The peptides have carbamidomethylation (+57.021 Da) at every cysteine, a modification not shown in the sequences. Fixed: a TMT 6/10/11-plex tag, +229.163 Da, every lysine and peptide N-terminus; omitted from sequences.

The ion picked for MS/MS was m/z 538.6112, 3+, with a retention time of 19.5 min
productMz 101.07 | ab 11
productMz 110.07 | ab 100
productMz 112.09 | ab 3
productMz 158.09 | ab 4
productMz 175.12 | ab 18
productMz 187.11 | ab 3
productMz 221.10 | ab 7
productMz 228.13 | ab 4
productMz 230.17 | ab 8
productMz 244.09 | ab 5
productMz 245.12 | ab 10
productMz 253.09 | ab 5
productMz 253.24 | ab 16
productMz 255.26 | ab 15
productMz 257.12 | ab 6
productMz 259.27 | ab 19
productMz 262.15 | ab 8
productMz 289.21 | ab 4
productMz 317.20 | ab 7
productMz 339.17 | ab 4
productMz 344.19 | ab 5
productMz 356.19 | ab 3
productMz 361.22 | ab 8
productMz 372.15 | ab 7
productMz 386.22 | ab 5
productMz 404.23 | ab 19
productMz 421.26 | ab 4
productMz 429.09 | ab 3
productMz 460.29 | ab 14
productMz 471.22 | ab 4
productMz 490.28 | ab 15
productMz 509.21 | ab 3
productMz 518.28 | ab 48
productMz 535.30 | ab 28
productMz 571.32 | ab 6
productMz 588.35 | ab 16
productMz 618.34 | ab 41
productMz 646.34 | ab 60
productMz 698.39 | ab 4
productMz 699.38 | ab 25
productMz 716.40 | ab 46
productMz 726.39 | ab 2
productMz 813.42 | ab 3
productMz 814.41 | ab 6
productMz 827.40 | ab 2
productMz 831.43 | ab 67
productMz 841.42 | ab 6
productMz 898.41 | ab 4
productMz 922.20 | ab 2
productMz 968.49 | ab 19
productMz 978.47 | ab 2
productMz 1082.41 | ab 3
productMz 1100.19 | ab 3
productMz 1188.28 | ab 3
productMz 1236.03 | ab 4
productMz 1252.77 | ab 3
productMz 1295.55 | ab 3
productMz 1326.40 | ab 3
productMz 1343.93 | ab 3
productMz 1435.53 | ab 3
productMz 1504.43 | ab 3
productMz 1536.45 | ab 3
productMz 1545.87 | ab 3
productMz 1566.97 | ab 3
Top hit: SSNQHDQQVVSR [firm]
Modifications: only the fixed ones; Formula: C62[13C]4H109N22[15N]O24; Intensity explained: 80%; Backbone bonds with an ion: 11 of 11; Observed mass: 1612.812 Da; Residues the ladder does not order: none
Fragment matches: [(101.07, "immonium Q"), (110.07, "immonium H"), (112.09, "immonium R-NH3"), (158.09, "y1-NH3"), (175.12, "y1"), (187.11, "internal-VS"), (228.13, "internal-QV"), (230.17, "whole tag"), (244.09, "internal-DQ"), (245.12, "y2-NH3"), (253.09, "internal-HD"), (257.12, "internal-QQ"), (262.15, "y2"), (289.21, "a1"), (317.20, "b1"), (344.19, "y3-NH3"), (356.19, "internal-QQV"), (361.22, "y3"), (372.15, "internal-DQQ"), (386.22, "b2-H2O"), (404.23, "b2"), (460.29, "y4"), (471.22, "internal-DQQV"), (490.28, "a3"), (509.21, "internal-QHDQ"), (518.28, "b3"), (571.32, "y5-NH3"), (588.35, "y5"), (618.34, "a4"), (646.34, "b4"), (698.39, "y6-H2O"), (699.38, "y6-NH3"), (716.40, "y6"), (813.42, "y7-H2O"), (814.41, "y7-NH3"), (831.43, "y7"), (898.41, "b6"), (968.49, "y8")]

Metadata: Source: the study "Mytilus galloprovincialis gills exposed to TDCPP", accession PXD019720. Taxon: Mytilus galloprovincialis. Recorded for this sample: run type: fraction series; material: gills; mixed conditions: control, solvent control (acetone) and TDCPP 10 µg/L at 7 and 28 days; extract: high pH reversed-phase peptide fraction; fraction: fraction 5. Proteins were digested with trypsin. The instrument was LTQ Orbitrap Elite.